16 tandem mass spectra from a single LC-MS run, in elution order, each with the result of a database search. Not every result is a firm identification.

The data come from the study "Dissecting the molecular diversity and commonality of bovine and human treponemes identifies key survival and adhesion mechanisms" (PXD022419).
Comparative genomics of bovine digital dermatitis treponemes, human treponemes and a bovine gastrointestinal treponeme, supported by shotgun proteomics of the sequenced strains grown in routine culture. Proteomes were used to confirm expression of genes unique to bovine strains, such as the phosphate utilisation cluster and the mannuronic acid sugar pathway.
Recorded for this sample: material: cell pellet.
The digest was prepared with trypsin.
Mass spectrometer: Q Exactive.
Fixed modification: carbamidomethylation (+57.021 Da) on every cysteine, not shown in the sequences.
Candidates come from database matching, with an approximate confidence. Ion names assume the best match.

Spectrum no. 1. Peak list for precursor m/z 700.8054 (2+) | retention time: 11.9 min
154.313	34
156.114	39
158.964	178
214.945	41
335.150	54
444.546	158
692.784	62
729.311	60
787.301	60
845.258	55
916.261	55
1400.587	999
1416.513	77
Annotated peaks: 729.311 b6, 787.301 y6, 335.150 y2
Proposed sequence: AQEERDAHECR
Conf.: probable
Intensity explained: 9%
Backbone bonds with an ion: 3 of 10
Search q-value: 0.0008
Measured neutral mass: 1399.596 Da

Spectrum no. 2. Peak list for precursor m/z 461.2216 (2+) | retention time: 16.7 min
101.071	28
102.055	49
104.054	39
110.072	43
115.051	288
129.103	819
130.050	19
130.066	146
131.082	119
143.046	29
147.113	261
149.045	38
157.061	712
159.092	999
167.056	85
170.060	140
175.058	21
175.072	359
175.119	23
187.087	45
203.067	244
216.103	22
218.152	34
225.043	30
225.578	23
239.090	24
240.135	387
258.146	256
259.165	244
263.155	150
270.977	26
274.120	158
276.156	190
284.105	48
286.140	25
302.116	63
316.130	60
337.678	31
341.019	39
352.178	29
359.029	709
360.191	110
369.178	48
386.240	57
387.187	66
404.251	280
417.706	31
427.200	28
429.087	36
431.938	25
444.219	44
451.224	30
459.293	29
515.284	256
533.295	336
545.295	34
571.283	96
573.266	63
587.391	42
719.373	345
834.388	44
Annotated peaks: 159.092 W immonium, 129.103 y1-H2O, 175.072 a2, 719.373 y5, 533.295 y4, 404.251 y3, 147.113 y1, 258.146 y2-H2O, 515.284 y4-H2O, 203.067 b2, 276.156 y2, 274.120 internal DW-CO, 360.191 y5^2+, 387.187 internal EKE, 573.266 internal WEKE, 302.116 internal DW, 316.130 internal WE, 386.240 y3-H2O, 102.055 E immonium, 369.178 internal EKE-H2O, 417.706 y6^2+
Proposed sequence: SDWEKEK
Conf.: secure
Intensity explained: 56%
Backbone bonds with an ion: 6 of 6
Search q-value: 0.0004
Measured neutral mass: 920.429 Da

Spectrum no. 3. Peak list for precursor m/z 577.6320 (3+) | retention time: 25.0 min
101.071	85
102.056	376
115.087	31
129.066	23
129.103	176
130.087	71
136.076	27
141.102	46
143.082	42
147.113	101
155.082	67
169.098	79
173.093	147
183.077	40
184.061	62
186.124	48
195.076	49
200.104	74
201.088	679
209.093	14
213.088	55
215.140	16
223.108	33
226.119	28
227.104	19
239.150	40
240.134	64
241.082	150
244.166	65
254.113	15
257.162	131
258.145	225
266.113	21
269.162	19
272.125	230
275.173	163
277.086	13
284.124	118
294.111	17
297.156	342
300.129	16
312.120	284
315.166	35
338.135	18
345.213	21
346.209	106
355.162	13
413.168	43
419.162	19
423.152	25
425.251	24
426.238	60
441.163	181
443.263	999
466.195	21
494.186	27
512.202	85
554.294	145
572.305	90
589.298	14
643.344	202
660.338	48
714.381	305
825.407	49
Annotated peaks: 102.056 E immonium, 129.103 y1-H2O, 147.113 y1, 101.071 Q immonium, 130.087 y1-NH3, 244.166 y2, 660.338 b6, 345.213 y3, 589.298 b5
Proposed sequence: KIM[Oxidation]EAAIENGQNATPK
Conf.: probable
Intensity explained: 14%
Backbone bonds with an ion: 5 of 15
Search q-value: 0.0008
Measured neutral mass: 1729.874 Da

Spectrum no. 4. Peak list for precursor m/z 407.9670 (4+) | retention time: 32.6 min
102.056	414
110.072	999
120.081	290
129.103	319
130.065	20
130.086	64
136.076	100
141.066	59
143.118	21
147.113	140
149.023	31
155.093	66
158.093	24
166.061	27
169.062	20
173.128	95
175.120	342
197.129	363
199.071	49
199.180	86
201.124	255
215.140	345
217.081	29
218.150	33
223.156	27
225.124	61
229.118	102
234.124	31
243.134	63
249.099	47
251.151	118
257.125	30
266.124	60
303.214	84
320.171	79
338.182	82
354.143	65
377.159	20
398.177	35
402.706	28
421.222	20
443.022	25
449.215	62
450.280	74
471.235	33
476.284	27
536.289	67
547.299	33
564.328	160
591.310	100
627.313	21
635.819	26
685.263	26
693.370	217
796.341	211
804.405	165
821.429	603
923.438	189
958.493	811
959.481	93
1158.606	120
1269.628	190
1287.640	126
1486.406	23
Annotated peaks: 110.072 H immonium, 958.493 y7, 821.429 y6, 102.056 E immonium, 215.140 internal EL-CO, 175.120 y1, 120.081 F immonium, 201.124 a2, 693.370 y5, 1269.628 y10-H2O, 804.405 y6-NH3, 564.328 y4, 1287.640 y10, 1158.606 y9, 251.151 internal LH, 229.118 b2, 303.214 y2, 338.182 y5-H2O^2+, 320.171 y7^3+, 450.280 y3, 536.289 y8^2+, 243.134 internal EL, 225.124 internal EL-H2O, 266.124 internal HQ, 199.071 internal ES-H2O, 471.235 y7-NH3^2+, 547.299 y4-NH3, 217.081 internal ES, 402.706 y6-NH3^2+, 223.156 internal LH-CO, 635.819 y10-NH3^2+, 158.093 y1-NH3
Proposed sequence: VELESLHQENFKR
Conf.: secure
Intensity explained: 71%
Backbone bonds with an ion: 11 of 12
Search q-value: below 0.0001
Measured neutral mass: 1627.839 Da

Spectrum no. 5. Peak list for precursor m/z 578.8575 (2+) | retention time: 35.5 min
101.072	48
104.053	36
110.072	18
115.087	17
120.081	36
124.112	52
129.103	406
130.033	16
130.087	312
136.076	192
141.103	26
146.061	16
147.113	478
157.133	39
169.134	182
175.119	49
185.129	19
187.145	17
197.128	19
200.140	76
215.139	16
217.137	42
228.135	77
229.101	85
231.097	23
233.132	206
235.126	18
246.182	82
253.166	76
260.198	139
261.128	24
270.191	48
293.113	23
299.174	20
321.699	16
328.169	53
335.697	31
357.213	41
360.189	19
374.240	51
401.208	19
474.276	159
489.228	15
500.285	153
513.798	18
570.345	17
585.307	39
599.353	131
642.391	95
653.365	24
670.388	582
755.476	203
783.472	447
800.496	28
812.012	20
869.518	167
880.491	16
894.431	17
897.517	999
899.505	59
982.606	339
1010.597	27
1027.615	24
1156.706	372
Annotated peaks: 897.517 b8, 670.388 b6, 147.113 y1, 783.472 b7, 129.103 y1-H2O, 1156.706 precursor, 982.606 a9, 130.087 y1-NH3, 755.476 a7, 869.518 y8-H2O, 500.285 b4, 260.198 y2, 599.353 b5, 642.391 a6, 228.135 internal LN, 253.166 b2-NH3, 200.140 internal LN-CO, 374.240 y3, 270.191 b2, 357.213 y3-NH3, 157.133 internal AL-CO, 335.697 b6^2+, 1010.597 b9, 653.365 b6-NH3, 231.097 internal TE, 299.174 internal ALN, 185.129 internal AL, 513.798 y9-NH3^2+, 570.345 precursor-NH3^2+, 880.491 b8-NH3
Proposed sequence: LRTEVALNIK
Conf.: secure
Intensity explained: 76%
Backbone bonds with an ion: 7 of 9
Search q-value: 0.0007
Measured neutral mass: 1155.700 Da

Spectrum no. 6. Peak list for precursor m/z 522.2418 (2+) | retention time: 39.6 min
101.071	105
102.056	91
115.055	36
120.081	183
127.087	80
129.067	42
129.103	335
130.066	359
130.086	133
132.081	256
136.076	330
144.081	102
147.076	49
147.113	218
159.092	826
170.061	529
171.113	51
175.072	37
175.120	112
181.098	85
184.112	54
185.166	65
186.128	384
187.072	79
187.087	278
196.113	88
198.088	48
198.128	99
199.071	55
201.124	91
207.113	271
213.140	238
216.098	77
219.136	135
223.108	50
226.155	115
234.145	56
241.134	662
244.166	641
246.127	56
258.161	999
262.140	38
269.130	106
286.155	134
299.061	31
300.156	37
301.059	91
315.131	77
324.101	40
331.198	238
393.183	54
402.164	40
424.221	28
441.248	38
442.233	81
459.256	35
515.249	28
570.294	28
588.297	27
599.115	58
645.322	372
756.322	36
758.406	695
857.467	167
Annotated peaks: 129.103 y1-H2O, 136.076 Y immonium, 147.113 y1, 130.086 y1-NH3, 102.056 E immonium, 393.183 y3, 147.076 a2, 262.140 y2, 175.072 b2, 756.322 y6
Proposed sequence: SSLAEYMDK
Conf.: probable
Intensity explained: 12%
Backbone bonds with an ion: 5 of 8
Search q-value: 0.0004
Measured neutral mass: 1042.469 Da
Likely also present: WVLGEQSPK (2+), giving 244.166 y2, 286.155 b2, 331.198 y3, 459.256 y4, 588.297 y5, 645.322 y6, 758.406 y7

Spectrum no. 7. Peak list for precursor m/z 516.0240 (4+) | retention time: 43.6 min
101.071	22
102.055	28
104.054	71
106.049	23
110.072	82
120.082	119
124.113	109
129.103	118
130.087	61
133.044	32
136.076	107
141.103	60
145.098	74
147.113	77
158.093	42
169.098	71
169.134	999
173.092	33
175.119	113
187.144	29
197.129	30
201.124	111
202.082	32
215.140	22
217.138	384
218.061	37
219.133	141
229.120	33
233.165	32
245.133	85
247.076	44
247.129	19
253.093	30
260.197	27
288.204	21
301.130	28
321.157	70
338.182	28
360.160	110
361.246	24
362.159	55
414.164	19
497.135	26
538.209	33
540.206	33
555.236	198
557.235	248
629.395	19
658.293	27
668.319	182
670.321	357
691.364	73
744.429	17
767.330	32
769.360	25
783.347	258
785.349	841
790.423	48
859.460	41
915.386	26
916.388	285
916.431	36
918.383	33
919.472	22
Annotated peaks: 120.082 F immonium, 129.103 y1-H2O, 136.076 Y immonium, 110.072 H immonium, 147.113 y1, 691.364 y6, 130.087 y1-NH3, 102.055 E immonium, 260.197 y2, 361.246 y3, 919.472 y8
Proposed sequence: LPAYHDGKFIEVSNETIK
Conf.: probable
Intensity explained: 11%
Backbone bonds with an ion: 5 of 17
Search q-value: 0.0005
Measured neutral mass: 2060.067 Da

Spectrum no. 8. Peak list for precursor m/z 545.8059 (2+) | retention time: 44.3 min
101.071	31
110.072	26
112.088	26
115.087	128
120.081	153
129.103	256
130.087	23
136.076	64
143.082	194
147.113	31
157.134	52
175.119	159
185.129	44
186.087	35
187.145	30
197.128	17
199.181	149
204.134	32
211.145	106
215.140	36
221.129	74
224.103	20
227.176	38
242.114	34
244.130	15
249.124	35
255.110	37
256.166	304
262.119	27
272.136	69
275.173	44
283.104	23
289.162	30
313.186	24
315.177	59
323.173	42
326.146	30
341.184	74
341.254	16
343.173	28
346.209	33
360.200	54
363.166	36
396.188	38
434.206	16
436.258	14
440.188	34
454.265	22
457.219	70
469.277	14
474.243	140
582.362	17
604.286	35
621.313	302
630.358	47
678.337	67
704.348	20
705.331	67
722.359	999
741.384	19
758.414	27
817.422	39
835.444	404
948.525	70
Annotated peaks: 722.359 y6, 835.444 y7, 256.166 b3, 621.313 y5, 143.082 b2, 175.119 y1, 120.081 F immonium, 199.181 internal LI-CO, 474.243 y4, 115.087 a2, 221.129 internal TF-CO, 948.525 y8, 457.219 y4-NH3, 272.136 y2-NH3, 705.331 y6-NH3, 360.200 y3, 157.134 internal AL-CO, 185.129 internal AL, 227.176 internal LI, 215.140 internal IT, 363.166 internal TFN, 249.124 internal TF, 604.286 y5-NH3, 186.087 internal NA, 187.145 internal IT-CO, 289.162 y2, 343.173 y3-NH3, 262.119 internal FN, 112.088 R-NH3 immonium, 704.348 y6-H2O, 197.128 internal IT-H2O, 434.206 internal TFNA
Proposed sequence: AALITFNANR
Conf.: secure
Intensity explained: 74%
Backbone bonds with an ion: 8 of 9
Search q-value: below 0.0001
Measured neutral mass: 1089.597 Da
Likely also present: LKPGSVIALQGNLAAGK (3+), giving 147.113 y1, 204.134 y2, 275.173 y3, 346.209 y4, 582.362 b6, 630.358 y7, 758.414 y8

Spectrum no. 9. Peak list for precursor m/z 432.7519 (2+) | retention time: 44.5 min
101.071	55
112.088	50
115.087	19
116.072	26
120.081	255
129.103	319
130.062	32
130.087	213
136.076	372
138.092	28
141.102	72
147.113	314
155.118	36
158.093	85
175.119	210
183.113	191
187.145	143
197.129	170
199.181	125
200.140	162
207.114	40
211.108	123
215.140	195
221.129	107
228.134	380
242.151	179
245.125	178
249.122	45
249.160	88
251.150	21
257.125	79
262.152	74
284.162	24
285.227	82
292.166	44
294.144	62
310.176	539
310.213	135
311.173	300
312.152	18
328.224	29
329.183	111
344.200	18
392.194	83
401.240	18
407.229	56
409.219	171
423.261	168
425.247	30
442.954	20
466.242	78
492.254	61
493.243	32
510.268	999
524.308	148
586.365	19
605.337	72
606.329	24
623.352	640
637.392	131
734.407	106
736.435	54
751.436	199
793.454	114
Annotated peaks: 510.268 y4, 623.352 y5, 120.081 F immonium, 175.119 y1, 242.151 b3, 245.125 y2-NH3, 409.219 y3, 310.213 internal LIT-H2O, 793.454 y7, 158.093 y1-NH3, 392.194 y3-NH3, 262.152 y2, 605.337 y5-H2O, 492.254 y4-H2O, 101.071 a2, 736.435 y6, 112.088 R-NH3 immonium, 493.243 y4-NH3, 328.224 internal LIT, 606.329 y5-NH3
Proposed sequence: AGLITFSR
Conf.: secure
Intensity explained: 39%
Backbone bonds with an ion: 7 of 7
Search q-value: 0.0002
Measured neutral mass: 863.489 Da

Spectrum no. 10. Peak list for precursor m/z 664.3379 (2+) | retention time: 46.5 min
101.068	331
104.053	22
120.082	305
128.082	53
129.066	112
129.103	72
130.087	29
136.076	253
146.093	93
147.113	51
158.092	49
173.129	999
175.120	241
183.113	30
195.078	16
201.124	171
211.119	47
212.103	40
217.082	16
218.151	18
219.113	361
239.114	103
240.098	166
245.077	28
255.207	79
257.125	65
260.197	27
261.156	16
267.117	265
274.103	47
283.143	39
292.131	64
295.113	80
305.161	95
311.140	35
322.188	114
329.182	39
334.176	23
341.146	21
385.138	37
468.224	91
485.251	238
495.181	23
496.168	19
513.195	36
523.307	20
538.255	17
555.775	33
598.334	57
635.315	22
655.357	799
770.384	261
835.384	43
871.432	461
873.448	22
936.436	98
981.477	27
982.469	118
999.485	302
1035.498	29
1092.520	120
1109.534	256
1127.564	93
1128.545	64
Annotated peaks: 173.129 a2, 655.357 y5, 871.432 y7, 120.082 F immonium, 999.485 y8, 770.384 y6, 1109.534 y9-H2O, 136.076 Y immonium, 175.120 y1, 485.251 y3, 201.124 b2, 982.469 y8-NH3, 322.188 y2, 305.161 y2-NH3, 468.224 y3-NH3, 257.125 internal QQ, 598.334 y4, 158.092 y1-NH3, 274.103 internal TDG, 283.143 internal YF-CO, 329.182 b3, 311.140 internal YF, 183.113 b2-H2O, 981.477 y8-H2O, 334.176 internal GLY, 217.082 internal TD
Proposed sequence: SIQQTDGLYFR
Conf.: secure
Intensity explained: 65%
Backbone bonds with an ion: 9 of 10
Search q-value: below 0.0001
Measured neutral mass: 1326.661 Da

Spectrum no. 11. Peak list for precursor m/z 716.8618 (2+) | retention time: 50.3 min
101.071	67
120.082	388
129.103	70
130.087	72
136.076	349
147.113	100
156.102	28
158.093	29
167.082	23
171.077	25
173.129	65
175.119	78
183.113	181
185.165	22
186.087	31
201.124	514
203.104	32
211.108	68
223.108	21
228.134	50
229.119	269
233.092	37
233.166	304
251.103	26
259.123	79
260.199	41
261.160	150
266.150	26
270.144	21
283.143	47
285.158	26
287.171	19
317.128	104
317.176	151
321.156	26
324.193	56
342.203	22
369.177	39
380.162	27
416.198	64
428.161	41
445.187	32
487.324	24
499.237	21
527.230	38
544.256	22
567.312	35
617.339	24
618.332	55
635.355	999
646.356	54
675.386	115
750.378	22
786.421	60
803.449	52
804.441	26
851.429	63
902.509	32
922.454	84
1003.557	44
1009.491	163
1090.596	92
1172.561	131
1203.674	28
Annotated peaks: 635.355 y5, 201.124 internal SI, 120.082 F immonium, 136.076 Y immonium, 233.166 a2, 183.113 internal SI-H2O, 1009.491 y9, 261.160 b2, 1172.561 y10, 922.454 y8, 175.119 y1, 173.129 internal SI-CO, 851.429 y7, 618.332 y5-NH3, 233.092 internal YS-H2O, 158.093 y1-NH3, 251.103 internal YS, 321.156 y2-NH3, 617.339 y5-H2O, 750.378 y6, 223.108 internal YS-CO
Proposed sequence: IFYSATDPSIYR
Conf.: secure
Intensity explained: 62%
Backbone bonds with an ion: 7 of 11
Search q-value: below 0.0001
Measured neutral mass: 1431.709 Da
Likely also present: EVLSTVQGMQVIK (2+), giving 147.113 y1, 229.119 b2, 260.199 y2, 342.203 b3, 487.324 y4, 675.386 y6, 803.449 y7, 902.509 y8, 1003.557 y9, 1090.596 y10, 1203.674 y11

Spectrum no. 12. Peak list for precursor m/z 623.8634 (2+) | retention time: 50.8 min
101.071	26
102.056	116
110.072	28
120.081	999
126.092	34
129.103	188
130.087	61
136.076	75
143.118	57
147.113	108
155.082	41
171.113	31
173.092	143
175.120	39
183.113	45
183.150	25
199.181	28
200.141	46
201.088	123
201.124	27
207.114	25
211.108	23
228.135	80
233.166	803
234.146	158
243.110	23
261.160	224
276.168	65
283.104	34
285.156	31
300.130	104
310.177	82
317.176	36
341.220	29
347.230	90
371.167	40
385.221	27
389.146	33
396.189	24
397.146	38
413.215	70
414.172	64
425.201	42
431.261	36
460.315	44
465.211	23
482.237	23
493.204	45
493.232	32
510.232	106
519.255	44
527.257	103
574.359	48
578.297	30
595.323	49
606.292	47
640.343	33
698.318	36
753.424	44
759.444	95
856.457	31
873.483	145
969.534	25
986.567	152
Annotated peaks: 120.081 F immonium, 233.166 a2, 261.160 b2, 129.103 y1-H2O, 234.146 y2, 986.567 y9, 873.483 y8, 147.113 y1, 300.130 internal NGQ, 759.444 y7, 347.230 y3, 228.135 internal LN, 413.215 internal LNGQ, 414.172 internal NGQN, 130.087 y1-NH3, 574.359 y5, 200.141 internal LN-CO, 183.113 internal IS-H2O, 460.315 y4, 285.156 internal LNG, 856.457 y8-NH3, 341.220 internal ILN, 201.124 internal IS, 101.071 Q immonium, 969.534 y9-NH3, 243.110 internal QN
Proposed sequence: FILNGQNIISK
Conf.: secure
Intensity explained: 67%
Backbone bonds with an ion: 8 of 10
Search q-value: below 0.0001
Measured neutral mass: 1245.712 Da

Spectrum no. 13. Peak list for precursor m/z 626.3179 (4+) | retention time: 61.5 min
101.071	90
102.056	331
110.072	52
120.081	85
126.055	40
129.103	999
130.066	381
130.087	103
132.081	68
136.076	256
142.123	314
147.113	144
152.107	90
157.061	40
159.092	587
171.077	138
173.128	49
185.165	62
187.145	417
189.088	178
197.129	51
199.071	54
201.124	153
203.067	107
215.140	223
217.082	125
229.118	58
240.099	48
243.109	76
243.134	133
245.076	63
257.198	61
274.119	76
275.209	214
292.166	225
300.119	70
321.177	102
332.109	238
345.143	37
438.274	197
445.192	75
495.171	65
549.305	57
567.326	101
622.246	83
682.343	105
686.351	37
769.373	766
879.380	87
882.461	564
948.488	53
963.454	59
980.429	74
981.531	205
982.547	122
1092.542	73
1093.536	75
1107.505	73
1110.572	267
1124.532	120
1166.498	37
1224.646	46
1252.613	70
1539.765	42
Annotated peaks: 129.103 y1-H2O, 769.373 y6, 159.092 W immonium, 882.461 y7, 187.145 a2, 102.056 E immonium, 1110.572 y9, 136.076 Y immonium, 332.109 internal SDE, 292.166 internal YK, 215.140 b2, 275.209 y2, 981.531 y8, 438.274 y3, 189.088 internal TS, 201.124 internal LS, 147.113 y1, 171.077 internal TS-H2O, 243.134 internal LE, 217.082 internal SE, 203.067 internal SD, 682.343 y5, 130.087 y1-NH3, 101.071 Q immonium, 243.109 internal QN, 445.192 internal LSDE, 495.171 internal SDEY, 245.076 internal DE, 257.198 y2-H2O, 229.118 internal EV, 549.305 y4-H2O, 199.071 internal SE-H2O, 197.129 b2-H2O, 173.128 internal LS-CO, 345.143 internal SEQ
Proposed sequence: ITSEQNYKEWLEVLSDEYKK
Conf.: secure
Intensity explained: 74%
Backbone bonds with an ion: 9 of 19
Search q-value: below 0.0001
Measured neutral mass: 2501.242 Da

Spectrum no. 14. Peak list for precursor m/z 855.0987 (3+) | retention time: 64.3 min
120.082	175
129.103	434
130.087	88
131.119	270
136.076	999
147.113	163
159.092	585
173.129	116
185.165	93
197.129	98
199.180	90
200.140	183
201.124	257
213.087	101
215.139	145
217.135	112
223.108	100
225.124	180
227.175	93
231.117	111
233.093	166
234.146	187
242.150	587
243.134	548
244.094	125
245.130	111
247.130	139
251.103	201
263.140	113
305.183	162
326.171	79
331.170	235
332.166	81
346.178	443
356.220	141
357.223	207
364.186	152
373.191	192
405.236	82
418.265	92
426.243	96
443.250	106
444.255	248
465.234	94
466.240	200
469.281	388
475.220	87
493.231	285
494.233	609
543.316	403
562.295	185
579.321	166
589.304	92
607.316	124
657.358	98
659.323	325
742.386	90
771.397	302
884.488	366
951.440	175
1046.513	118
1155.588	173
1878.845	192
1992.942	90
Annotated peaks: 242.150 b2, 159.092 W immonium, 129.103 y1-H2O, 201.124 y4-NH3^2+, 373.191 b3, 234.146 y2, 225.124 b2-NH3, 147.113 y1, 305.183 y3, 1046.513 y19^2+, 418.265 y4, 1992.942 y18, 130.087 y1-NH3
Proposed sequence: LQMVVLGSGDRWCENELSALASK
Conf.: probable
Intensity explained: 23%
Backbone bonds with an ion: 8 of 22
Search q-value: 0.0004
Measured neutral mass: 2562.274 Da
Likely also present: VYWNEAKLPFSAGDVINNPDLAK (3+), giving 263.140 b2, 543.316 y5, 657.358 y6, 771.397 y7, 884.488 y8

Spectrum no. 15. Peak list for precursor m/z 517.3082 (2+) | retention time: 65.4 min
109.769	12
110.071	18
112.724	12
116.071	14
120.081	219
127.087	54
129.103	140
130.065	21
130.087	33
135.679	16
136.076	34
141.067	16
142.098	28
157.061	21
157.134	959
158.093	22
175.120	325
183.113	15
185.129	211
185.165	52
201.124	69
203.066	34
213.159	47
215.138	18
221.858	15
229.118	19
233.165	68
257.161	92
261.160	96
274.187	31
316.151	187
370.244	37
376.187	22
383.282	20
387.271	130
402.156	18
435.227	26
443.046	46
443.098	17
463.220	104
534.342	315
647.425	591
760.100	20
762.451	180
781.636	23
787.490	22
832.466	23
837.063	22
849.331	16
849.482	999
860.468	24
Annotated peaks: 849.482 y7, 157.134 a2, 647.425 y5, 175.120 y1, 534.342 y4, 120.081 F immonium, 185.129 b2, 316.151 internal LSD, 762.451 y6, 387.271 y3, 463.220 internal SDLF, 261.160 internal LF, 257.161 y2-NH3, 201.124 internal LS, 233.165 internal LF-CO, 185.165 internal LV-CO, 213.159 internal LV, 370.244 y3-NH3, 203.066 internal SD, 274.187 y2, 832.466 y7-NH3, 158.093 y1-NH3, 376.187 internal DLF, 229.118 internal DL, 183.113 internal LS-H2O
Proposed sequence: ALSDLFLVR
Conf.: secure
Intensity explained: 87%
Backbone bonds with an ion: 7 of 8
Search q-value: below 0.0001
Measured neutral mass: 1032.602 Da

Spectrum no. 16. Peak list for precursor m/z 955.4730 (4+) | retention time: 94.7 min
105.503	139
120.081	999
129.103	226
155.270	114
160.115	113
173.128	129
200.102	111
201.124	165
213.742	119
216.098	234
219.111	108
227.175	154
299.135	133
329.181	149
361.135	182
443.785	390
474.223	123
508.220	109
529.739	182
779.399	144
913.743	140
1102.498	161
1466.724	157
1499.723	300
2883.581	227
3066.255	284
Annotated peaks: 120.081 F immonium, 1499.723 y13, 129.103 y1-H2O, 361.135 internal SSAD, 201.124 b2, 329.181 internal LTN, 779.399 y6, 299.135 internal PSN, 173.128 a2, 474.223 b5
Proposed sequence: ISSADPSNSSSAFAQLTNILLAMGGYEDAKAWEFVK
Conf.: uncertain
Measured neutral mass: 3817.863 Da